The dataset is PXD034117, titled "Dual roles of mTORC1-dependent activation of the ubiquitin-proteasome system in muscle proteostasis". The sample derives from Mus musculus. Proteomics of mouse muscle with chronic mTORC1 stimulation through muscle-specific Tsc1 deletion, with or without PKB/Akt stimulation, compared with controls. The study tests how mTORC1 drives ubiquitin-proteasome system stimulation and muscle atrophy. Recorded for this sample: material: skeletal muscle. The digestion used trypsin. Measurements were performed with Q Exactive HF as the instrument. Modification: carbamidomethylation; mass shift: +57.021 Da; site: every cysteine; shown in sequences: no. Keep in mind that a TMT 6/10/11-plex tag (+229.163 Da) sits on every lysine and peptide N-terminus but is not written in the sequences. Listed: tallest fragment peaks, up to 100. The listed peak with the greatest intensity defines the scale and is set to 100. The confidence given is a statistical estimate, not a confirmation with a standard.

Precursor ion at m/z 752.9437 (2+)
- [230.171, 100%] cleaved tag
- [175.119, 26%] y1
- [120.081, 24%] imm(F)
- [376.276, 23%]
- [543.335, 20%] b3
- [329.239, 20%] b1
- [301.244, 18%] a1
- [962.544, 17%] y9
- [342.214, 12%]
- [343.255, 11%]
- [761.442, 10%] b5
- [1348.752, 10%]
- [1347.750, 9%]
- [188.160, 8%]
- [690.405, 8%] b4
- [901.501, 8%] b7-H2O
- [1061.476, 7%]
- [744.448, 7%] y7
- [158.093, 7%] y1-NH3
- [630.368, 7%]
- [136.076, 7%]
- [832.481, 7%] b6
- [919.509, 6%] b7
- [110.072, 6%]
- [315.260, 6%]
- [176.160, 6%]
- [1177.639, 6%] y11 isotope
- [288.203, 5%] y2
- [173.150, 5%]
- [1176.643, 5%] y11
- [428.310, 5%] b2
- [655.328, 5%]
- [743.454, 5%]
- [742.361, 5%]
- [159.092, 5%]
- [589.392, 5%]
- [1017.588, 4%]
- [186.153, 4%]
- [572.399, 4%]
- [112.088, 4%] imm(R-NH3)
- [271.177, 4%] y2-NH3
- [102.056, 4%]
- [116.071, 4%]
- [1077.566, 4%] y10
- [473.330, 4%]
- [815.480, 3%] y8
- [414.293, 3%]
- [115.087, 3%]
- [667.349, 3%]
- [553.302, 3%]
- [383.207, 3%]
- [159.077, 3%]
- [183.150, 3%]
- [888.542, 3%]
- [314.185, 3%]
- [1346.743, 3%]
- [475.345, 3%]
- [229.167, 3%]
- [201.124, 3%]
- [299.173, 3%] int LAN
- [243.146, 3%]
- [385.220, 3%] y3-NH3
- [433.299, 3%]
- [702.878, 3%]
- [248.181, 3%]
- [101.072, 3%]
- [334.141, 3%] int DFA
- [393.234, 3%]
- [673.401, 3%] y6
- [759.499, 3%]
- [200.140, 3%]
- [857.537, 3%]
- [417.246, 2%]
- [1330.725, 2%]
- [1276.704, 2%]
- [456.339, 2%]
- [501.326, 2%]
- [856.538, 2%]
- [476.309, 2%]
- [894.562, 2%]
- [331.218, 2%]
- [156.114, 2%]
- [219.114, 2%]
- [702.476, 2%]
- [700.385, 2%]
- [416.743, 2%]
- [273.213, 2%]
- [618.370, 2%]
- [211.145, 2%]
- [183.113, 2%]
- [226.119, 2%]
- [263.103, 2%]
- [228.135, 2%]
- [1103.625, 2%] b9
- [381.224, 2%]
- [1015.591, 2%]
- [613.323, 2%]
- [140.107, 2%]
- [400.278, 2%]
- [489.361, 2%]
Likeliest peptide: VVDFAASLANLR
Chance of being right: 99%
Also possible: nothing close
Molecular formula: C65[13C]4H114N17[15N]O19; Error: +7.7 ppm; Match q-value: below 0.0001; Source protein: AN1-type zinc finger protein 1 (Zfand1, Q8BFR6); Protein's organism: Mus musculus; Neutral mass: 1503.873 Da